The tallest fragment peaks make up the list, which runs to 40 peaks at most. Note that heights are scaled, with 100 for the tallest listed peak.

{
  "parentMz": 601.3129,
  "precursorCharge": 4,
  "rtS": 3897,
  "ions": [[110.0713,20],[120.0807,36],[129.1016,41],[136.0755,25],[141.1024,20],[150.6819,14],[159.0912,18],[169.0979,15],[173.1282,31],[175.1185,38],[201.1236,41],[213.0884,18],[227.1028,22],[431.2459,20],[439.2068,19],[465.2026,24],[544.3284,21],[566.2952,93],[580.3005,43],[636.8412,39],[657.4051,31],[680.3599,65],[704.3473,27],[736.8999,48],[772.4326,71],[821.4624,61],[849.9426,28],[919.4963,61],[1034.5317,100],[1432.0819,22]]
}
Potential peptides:
1. MAKPFEPELSLSNHPEALVHR (90%)
Molecular formula: C107H168N30O31S
Precursor error: +0.5 ppm
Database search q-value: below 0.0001
Source protein: Lipase (TGME49_262400, S8F4M1)
Location: 1076-1096
Protein's organism: Toxoplasma gondii
Order taken from the database: M1-E6, P7-E8, S12-H14, P15-H20
Annotated peaks: 175.1185 is y1, 821.4624 is y7, 580.3005 is y10^2+, 636.8412 is y11^2+, 680.3599 is y12^2+, 736.8999 is y13^2+, 849.9426 is y15^2+, 704.3473 is b6, 110.0713 is immonium H, 120.0807 is immonium F

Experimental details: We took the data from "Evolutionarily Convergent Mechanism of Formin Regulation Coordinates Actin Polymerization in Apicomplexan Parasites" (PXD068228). The sample comes from Toxoplasma gondii ME49. Experimental condition: strain: ME49; extract: in-gel tryptic digest. Digestion of the proteins employed trypsin. Acquisition was done on Orbitrap Eclipse.